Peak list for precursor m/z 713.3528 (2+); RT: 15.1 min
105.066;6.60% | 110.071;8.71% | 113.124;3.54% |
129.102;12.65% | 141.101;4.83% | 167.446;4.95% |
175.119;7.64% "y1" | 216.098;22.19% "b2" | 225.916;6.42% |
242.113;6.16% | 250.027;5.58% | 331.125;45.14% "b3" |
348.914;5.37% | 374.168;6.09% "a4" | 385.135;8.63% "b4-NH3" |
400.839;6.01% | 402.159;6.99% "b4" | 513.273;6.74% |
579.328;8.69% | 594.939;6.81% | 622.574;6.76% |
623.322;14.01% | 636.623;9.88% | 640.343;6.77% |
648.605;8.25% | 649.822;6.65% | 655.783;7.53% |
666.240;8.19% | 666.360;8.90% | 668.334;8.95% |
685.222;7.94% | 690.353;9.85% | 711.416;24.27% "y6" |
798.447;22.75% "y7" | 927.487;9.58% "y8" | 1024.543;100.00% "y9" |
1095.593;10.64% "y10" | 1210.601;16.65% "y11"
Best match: SQDAPESPPQTIR [high]
Molecular formula: C59H96N18O23 | Monoisotopic mass: 1424.6896 Da | Error: +1.0 ppm | Bond coverage: 7 of 12 | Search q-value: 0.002 | Species: Homo sapiens | Cleavage: one end was not made by the enzyme

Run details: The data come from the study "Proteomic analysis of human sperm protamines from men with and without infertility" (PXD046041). Material from Homo sapiens was analysed. Sample conditions: material: sperm; extract: acid-extracted protamines, gel bands of protamine 1 and 2. Protease for the digest: chymotrypsin. What were the spectra measured on? Orbitrap Fusion Lumos.